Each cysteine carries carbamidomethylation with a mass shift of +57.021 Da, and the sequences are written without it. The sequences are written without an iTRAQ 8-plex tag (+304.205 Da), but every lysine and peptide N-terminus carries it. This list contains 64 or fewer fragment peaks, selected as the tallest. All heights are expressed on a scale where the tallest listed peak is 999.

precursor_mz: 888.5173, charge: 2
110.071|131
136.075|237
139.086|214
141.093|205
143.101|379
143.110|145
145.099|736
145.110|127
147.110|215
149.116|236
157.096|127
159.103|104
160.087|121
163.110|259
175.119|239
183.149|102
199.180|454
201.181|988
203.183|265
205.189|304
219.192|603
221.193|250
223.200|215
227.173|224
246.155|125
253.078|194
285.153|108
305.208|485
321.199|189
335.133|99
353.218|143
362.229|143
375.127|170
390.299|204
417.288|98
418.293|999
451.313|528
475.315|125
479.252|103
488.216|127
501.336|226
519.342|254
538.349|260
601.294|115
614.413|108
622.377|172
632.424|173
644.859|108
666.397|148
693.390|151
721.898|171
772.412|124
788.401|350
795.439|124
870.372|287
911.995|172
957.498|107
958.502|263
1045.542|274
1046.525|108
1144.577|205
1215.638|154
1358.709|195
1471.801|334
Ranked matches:
  ITISGSGSFGNK, 90%
Mods: only the fixed ones; Chemical formula: C64[13C]14H130N20[15N]2O24; Monoisotopic mass: 1775.0039 Da; Matched intensity: 22%; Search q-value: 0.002; Source protein: Beta-1,3-glucan binding protein (C7M84_011250, A0A423T1V1); Observed mass: 1775.020 Da; Order not shown by the fragments: S4-F9, G10-N11
Explained peaks:
- tag ion, 305.208
- a1, 390.299
- b1, 418.293
- y1, 451.313
- b2, 519.342
- b3-H2O, 614.413
- y3, 622.377
- b3, 632.424
- y9, 1144.577
- y11, 1358.709

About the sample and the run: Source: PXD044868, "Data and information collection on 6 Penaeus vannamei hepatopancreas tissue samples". Biological source: Penaeus vannamei. Sample conditions: material: hepatopancreas; treatment: white spot syndrome virus infection; time: 12 h post infection. Proteolysis: trypsin. Which instrument? Q Exactive HF.